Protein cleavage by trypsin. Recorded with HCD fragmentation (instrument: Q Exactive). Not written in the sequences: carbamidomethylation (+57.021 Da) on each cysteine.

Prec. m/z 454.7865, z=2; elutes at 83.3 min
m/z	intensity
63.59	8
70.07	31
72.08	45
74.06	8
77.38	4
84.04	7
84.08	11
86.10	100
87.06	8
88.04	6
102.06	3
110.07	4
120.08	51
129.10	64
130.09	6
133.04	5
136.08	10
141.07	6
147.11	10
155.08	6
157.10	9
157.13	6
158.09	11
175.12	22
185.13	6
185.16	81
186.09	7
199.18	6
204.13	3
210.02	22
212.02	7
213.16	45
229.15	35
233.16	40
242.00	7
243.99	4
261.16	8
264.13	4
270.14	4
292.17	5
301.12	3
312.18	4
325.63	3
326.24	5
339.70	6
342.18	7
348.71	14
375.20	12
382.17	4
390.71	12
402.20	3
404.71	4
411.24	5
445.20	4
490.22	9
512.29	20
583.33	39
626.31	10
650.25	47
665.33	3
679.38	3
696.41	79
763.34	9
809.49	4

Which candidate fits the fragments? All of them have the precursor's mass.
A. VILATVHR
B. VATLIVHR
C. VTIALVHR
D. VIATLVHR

A

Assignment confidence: very likely
Other candidates: VLLATVHR [long shot]
Ion assignments under the best match:
175.12  y1 +R
312.18  y2 +H
411.24  y3 +V
512.29  y4 +T
583.33  y5 +A
292.17  y5++
696.41  y6 +L
348.71  y6++
809.49  y7 +I
213.16  b2 +VI
326.24  b3 +L
158.09  y1-NH3
679.38  y6-NH3
339.70  y6-H2O++
185.16  a2
157.13  internal LA-CO
185.13  internal LA
72.08  imm V
74.06  imm T
86.10  imm L/I
110.07  imm H